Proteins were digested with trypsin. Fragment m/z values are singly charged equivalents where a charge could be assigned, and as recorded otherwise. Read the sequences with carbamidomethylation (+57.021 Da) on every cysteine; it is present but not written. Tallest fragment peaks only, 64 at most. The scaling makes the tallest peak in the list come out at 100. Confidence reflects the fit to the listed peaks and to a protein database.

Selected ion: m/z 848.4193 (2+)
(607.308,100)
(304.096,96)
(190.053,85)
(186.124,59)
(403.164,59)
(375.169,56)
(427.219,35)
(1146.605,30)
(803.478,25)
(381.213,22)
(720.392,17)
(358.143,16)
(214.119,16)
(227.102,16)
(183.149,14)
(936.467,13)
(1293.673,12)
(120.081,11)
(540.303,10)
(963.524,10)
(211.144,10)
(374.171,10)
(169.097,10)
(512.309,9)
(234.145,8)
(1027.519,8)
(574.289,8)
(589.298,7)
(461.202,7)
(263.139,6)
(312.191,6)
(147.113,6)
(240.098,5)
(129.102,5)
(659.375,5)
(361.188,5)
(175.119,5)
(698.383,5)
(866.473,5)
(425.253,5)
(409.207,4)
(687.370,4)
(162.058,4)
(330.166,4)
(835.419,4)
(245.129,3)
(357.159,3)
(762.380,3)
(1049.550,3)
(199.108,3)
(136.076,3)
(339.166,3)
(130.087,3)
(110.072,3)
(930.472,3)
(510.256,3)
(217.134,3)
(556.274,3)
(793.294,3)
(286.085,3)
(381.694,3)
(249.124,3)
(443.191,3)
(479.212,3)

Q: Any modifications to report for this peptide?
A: Yes, the peptide is modified: acetylation on the N-terminus and oxidation on M1.

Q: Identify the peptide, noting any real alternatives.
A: (+42.01)-M(+15.99)NVFPITDIPEFSK [near certain]

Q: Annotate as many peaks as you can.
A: 120.081 (F immonium), 129.102 (y1-H2O), 130.087 (y1-NH3), 147.113 (y1), 162.058 (a1), 183.149 (internal PI-CO), 186.124 (internal NV-CO), 190.053 (b1), 199.108 (internal PE-CO), 211.144 (internal PI), 214.119 (internal NV), 217.134 (internal FP-CO), 227.102 (internal PE), 234.145 (y2), 240.098 (b2-CH4SO), 245.129 (internal FP), 286.085 (b2-H2O), 304.096 (b2), 312.191 (internal PIT), 330.166 (internal ITD), 339.166 (b3-CH4SO), 361.188 (internal NVF), 374.171 (internal PEF), 375.169 (a3), 381.213 (y3), 403.164 (b3), 409.207 (y7-H2O++), 427.219 (internal PITD), 461.202 (internal PEFS), 510.256 (y4), 540.303 (internal PITDI), 589.298 (y5-H2O), 607.308 (y5), 720.392 (y6), 835.419 (y7), 936.467 (y8), 1049.550 (y9), 1146.605 (y10), 1293.673 (y11)